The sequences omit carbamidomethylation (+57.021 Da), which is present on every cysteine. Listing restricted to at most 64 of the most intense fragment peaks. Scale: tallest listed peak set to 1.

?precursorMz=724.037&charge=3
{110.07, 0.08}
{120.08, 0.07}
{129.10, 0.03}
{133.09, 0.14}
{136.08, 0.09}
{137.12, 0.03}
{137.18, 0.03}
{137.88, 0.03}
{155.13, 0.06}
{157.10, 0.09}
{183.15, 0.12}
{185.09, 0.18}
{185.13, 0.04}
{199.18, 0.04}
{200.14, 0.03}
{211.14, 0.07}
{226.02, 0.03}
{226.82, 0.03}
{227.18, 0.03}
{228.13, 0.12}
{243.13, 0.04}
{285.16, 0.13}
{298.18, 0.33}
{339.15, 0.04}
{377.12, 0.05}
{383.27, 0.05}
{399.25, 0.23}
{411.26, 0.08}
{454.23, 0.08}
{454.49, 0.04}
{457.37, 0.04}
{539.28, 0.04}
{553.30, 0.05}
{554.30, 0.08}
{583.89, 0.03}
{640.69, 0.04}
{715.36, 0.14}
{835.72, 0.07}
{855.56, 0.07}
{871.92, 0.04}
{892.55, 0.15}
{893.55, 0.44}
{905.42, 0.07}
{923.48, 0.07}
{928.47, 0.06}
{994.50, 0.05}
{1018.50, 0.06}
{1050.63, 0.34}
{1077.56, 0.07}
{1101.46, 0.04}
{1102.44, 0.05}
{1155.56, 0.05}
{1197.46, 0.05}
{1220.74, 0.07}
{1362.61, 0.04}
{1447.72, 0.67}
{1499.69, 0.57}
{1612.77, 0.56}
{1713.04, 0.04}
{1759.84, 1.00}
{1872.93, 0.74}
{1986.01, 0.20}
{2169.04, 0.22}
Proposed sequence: SPIIFIGTGEHIDDFEPFK[+8.0142]
Match confidence: 99%
Not ruled out: none in contention
Modified residues: a heavy SILAC label on K19 | Molecular formula: C96[13C]6H148N20[15N]2O30 | Cleavages seen: 10 of 18 | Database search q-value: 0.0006 | Organism: Homo sapiens | Neutral mass: 2169.089 Da
Fragment assignments:
110.07 immonium H
120.08 immonium F
137.12 y1-H2O
155.13 y1
157.10 a2
183.15 int(PI-CO)
185.09 b2
199.18 int(II-CO)
211.14 int(PI)
227.18 int(II)
298.18 b3
383.27 a4
399.25 y3
411.26 b4
871.92 y15-NH3++
905.42 y7
1018.50 y8
1155.56 y9
1499.69 y13
1612.77 y14
1759.84 y15
1872.93 y16
1986.01 y17

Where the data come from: The sample is from Homo sapiens. Jurkat-PD-1-OST cells mixed with SILAC heavy (Lys8/Arg10) Raji cells plus SEE, lysed in n-dodecyl-β-maltoside, Strep-Tactin affinity purification, trypsin digestion; Orbitrap Fusion Lumos HCD data-dependent acquisition. Conditions of this sample: strain: Jurkat T cells with heavy-labelled Raji B cells; material: PD-1-OST affinity-purified complexes from cell lysate; extract: Strep-Tactin affinity purification. For digestion, trypsin was used. Instrument for these spectra: Orbitrap Fusion Lumos. Peaks come from MaxQuant's processed lists, in which most multiply charged fragments are given as 1+.